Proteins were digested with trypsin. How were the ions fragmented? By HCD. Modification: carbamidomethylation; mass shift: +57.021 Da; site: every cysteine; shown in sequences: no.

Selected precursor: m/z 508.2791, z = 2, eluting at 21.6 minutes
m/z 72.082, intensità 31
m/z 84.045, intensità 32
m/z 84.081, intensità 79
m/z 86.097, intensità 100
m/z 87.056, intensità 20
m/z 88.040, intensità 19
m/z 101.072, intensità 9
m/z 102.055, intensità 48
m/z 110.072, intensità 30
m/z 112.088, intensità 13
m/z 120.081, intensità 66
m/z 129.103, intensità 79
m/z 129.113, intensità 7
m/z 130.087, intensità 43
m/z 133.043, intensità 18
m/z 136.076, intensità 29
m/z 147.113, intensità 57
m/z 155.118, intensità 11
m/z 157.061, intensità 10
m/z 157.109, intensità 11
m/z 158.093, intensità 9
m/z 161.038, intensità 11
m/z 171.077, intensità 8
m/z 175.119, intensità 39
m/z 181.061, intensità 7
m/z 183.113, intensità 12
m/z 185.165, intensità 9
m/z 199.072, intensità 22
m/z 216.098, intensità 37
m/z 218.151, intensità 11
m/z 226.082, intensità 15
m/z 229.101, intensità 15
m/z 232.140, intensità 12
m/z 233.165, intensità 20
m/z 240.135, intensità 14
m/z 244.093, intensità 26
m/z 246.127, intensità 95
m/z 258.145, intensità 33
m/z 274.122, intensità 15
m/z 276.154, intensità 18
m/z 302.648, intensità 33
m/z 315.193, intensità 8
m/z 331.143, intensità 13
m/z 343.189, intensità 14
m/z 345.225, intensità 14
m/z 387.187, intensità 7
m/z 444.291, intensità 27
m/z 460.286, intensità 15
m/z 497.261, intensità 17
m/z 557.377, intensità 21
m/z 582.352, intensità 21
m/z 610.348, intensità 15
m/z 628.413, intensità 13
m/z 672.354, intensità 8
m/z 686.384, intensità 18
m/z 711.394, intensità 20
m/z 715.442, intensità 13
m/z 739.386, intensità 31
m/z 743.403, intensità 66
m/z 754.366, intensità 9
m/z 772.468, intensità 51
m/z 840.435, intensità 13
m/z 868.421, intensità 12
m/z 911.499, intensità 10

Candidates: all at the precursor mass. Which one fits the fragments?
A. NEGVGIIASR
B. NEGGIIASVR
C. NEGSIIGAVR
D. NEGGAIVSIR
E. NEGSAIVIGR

Select E (NEGSAIVIGR). Totals of matched b and y ions: 4 for A, 4 for B, 6 for C, 4 for D and 9 for E.

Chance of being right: 99%
Fragment matches: 86.097 L/I immonium | 772.468 y8 | 102.055 E immonium | 175.119 y1 | 216.098 a2 | 84.045 E-H2O immonium | 72.082 V immonium | 444.291 y4 | 244.093 b2 | 557.377 y5 | 87.056 a1 | 226.082 b2-H2O | 345.225 y3 | 715.442 y7 | 628.413 y6 | 112.088 R-NH3 immonium | 232.140 y2 | 157.109 y1-H2O | 158.093 y1-NH3 | 129.113 R immonium
Probable co-eluting peptide: CLGPEVVSR [z=2] - 274.122 b2 | 331.143 b3 | 460.286 y4 | 686.384 y6 | 743.403 y7